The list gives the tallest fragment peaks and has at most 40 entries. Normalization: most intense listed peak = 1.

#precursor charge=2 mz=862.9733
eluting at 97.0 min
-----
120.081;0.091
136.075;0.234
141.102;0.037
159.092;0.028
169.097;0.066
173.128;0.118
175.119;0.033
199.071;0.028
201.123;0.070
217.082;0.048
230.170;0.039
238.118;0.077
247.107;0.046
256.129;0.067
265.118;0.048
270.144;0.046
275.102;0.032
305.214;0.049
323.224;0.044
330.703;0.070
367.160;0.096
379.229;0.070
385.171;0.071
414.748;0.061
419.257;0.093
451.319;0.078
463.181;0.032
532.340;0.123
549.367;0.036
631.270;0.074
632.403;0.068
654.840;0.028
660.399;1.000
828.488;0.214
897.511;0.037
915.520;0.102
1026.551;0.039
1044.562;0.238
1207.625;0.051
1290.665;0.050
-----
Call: [TMTpro]-NLQPASEYTVSLV, 99%
Modifications: a TMTpro tag on the N-terminus; Calculated monoisotopic mass: 1723.9317 Da; Matched intensity: 78%; Cleavages seen: 7 of 12; Organism: Homo sapiens; Precursor neutral mass: 1723.932 Da; Peptide ends: one end was not made by the enzyme
What each peak is:
- 136.075: immonium Y
- 141.102: int PA-CO
- 169.097: int PA
- 173.128: int TV-CO
- 199.071: int SE-H2O
- 201.123: int TV
- 217.082: int SE
- 238.118: int PAS-H2O
- 247.107: int YT-H2O
- 256.129: int PAS
- 265.118: int YT
- 305.214: whole tag
- 385.171: int PASE
- 419.257: b1
- 532.340: b2
- 632.403: a3
- 660.399: b3
- 828.488: b5
- 897.511: b6-H2O
- 915.520: b6
- 1026.551: b7-H2O
- 1044.562: b7
- 1207.625: b8
- 1290.665: b9-H2O

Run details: The sample comes from Homo sapiens. Digest: trypsin. Fragmentation: HCD; instrument: Orbitrap Exploris 480.